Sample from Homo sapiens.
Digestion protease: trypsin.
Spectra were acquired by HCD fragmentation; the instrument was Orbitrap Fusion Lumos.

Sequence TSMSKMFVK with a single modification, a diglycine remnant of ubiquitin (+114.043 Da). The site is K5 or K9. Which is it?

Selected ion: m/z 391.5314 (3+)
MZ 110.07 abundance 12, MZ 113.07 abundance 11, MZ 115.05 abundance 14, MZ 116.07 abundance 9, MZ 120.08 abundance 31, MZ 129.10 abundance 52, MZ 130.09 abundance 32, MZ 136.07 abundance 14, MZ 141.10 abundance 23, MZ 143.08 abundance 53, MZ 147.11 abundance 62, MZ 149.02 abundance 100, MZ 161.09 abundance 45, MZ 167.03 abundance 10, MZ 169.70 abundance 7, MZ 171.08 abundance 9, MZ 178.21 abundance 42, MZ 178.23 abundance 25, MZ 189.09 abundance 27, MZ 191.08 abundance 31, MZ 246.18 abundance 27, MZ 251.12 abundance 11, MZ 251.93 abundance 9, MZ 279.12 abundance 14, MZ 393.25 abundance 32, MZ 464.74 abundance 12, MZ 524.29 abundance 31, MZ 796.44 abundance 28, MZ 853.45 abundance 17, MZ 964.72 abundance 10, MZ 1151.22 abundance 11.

The ion evidence from y1 at 147.11, y3 at 393.25 and y4 at 524.29 matches a modified K5 and not a modification on K9. K5 is the site: TSMSK(+114.04)MFVK.

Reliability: confident, 99%
Peak assignments:
| m/z | ion |
|---|---|
| 147.11 | y1 |
| 246.18 | y2 |
| 393.25 | y3 |
| 524.29 | y4 |
| 853.45 | y6 |
| 189.09 | b2 |
| 129.10 | y1-H2O |
| 130.09 | y1-NH3 |
| 171.08 | b2-H2O |
| 161.09 | a2 |
| 120.08 | imm(F) |